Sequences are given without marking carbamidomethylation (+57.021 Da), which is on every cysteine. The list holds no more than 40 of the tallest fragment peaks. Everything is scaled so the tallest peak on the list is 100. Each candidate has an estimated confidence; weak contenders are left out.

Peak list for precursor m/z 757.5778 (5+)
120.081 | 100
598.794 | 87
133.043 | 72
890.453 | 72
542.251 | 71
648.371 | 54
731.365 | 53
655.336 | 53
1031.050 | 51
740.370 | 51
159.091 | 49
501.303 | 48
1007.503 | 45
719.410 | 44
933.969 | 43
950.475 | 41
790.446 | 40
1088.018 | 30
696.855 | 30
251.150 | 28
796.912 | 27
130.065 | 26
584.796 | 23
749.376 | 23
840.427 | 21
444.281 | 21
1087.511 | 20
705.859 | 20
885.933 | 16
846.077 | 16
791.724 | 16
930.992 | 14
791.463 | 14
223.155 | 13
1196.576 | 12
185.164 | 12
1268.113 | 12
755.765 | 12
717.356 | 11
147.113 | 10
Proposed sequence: HLHTLDHNDIITSLCFSPNRYWLCAAFGPSIK
Estimated confidence: 99%
Modified residues: only the fixed ones
Chemical formula: C171H255N47O47S2
Calculated mass: 3782.8450 Da
Bond coverage: 18 of 31
Taxon: Trichoplusia ni
Measured neutral mass: 3782.853 Da
Residues the ladder does not order: H1-L2, H3-D9, P18-Y21, W22-L23, P29-I31
What each peak is: 120.081 imm(F), 598.794 b10++, 133.043 imm(C(cam)), 890.453 y15++, 542.251 b9++, 648.371 y6, 655.336 b11++, 740.370 b13-H2O++, 159.091 imm(W), 501.303 y5, 1007.503 y17++, 719.410 y7, 933.969 y16++, 950.475 y9, 790.446 y8, 1088.018 y18++ M+1, 696.855 b12-H2O++, 251.150 b2, 796.912 b14-H2O++, 749.376 b13++, 444.281 y4, 1087.511 y18++, 705.859 b12++, 885.933 b15++, 223.155 a2, 1196.576 b10, 1268.113 b21++, 147.113 y1

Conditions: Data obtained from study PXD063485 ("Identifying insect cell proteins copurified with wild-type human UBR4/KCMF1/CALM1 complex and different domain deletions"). The biological material was derived from Trichoplusia ni. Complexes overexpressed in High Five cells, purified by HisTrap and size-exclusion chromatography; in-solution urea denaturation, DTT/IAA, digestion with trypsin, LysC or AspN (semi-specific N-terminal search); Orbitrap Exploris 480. Proteolysis: trypsin. These are HCD spectra acquired on Orbitrap Exploris 480.